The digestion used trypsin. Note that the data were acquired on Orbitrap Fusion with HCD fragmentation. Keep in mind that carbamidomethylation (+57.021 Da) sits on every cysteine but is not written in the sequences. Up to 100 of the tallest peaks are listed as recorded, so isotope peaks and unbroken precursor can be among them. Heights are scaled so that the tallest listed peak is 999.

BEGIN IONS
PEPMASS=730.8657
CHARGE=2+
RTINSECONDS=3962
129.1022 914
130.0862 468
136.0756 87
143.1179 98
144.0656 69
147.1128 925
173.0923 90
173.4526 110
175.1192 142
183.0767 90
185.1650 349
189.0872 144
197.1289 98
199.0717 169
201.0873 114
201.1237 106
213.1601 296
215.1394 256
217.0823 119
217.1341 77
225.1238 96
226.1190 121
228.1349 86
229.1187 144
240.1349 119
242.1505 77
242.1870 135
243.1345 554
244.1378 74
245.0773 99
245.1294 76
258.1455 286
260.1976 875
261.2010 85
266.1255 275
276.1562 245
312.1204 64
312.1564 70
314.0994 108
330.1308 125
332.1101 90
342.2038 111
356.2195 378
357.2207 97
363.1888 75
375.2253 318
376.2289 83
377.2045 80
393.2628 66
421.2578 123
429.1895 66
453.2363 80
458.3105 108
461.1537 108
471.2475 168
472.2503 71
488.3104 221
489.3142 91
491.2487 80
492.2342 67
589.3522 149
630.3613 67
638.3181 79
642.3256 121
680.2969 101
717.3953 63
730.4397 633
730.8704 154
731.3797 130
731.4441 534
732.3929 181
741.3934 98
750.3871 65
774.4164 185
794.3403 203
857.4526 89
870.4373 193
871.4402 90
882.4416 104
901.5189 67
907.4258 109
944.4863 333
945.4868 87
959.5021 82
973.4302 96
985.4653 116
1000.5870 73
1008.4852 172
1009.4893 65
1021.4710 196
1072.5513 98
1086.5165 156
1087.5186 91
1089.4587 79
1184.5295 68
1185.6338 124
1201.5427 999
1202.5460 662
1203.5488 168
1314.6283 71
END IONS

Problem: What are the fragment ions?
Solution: b10 (1201.5427) | y1 (147.1128) | y1-H2O (129.1022) | y2 (260.1976) | b10 isotope (1202.5460) | y1-NH3 (130.0862) | y3 (375.2253) | y4 (488.3104) | b2-H2O (199.0717) | internal-ELDI (471.2475) | b10 2nd isotope (1203.5488) | b9 (1086.5165) | p++ (730.8704) | a2 (189.0872) | y2-H2O (242.1870) | b2 (217.0823) | internal-LDI (342.2038) | b3-H2O (314.0994) | b4 (461.1537) | b8 (973.4302) | b9 isotope (1087.5186) | y4 isotope (489.3142) | b3 (332.1101) | y2 isotope (261.2010) | y3 isotope (376.2289) | y8 (1000.5870) | b11 (1314.6283) | internal-ELDI isotope (472.2503) | b10-NH3 (1184.5295) | y7 (901.5189)

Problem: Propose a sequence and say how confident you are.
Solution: DTDEVQRELDIK (high)

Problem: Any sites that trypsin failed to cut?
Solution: Yes: after R7 (1 in all).

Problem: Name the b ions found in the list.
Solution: b2, b3, b4, b8, b9, b10 and b11.

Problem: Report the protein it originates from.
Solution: RelA/SpoT domain protein (HMPREF0397_1601, D5REG6), residues 246 to 257.